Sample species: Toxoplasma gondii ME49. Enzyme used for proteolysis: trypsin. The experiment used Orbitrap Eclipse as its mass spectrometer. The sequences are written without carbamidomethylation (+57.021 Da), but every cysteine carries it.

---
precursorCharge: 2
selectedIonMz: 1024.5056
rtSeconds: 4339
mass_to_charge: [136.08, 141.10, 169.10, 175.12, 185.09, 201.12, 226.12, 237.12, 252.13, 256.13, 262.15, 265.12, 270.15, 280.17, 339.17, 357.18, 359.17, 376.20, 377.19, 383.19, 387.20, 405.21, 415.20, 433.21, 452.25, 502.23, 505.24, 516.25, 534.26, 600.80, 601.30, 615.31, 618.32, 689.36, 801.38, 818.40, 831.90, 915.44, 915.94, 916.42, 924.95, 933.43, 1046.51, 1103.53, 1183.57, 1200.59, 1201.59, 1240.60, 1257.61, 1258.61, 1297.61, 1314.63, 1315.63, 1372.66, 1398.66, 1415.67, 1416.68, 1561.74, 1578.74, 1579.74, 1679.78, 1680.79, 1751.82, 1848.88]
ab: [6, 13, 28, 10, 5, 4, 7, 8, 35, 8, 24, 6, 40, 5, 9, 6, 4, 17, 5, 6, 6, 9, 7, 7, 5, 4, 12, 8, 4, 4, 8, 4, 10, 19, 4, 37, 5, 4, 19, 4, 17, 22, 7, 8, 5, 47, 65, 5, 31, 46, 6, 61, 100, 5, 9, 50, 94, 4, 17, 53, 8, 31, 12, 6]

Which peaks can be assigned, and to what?
Imm-Y 136.08
internal PA-CO 141.10
internal PA 169.10
y1 175.12
internal SP 185.09
b2 201.12
internal TY-CO 237.12
internal PAT-H2O 252.13
internal SPA 256.13
y2 262.15
internal TY 265.12
internal PAT 270.15
b3-H2O 280.17
internal LEN-H2O 339.17
internal LEN 357.18
y3-NH3 359.17
y3 376.20
internal PGLD 383.19
internal PATY 433.21
b5-H2O 452.25
y4 505.24
internal PATYT 534.26
y11^2 600.80
y5-NH3 601.30
b6-H2O 615.31
y5 618.32
y6 689.36
y7-NH3 801.38
y7 818.40
y18-H2O^2 915.44
y8 933.43
y9 1046.51
y10 1103.53
y11-NH3 1183.57
y11 1200.59
y11 isotope 1201.59
y12 1257.61
y12 isotope 1258.61
y13-NH3 1297.61
y13 1314.63
y14-NH3 1398.66
y14 1415.67
y15 1578.74
y16 1679.78

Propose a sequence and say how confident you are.
LSPATYTGGPGLDEALENSR
Probability correct: 0.99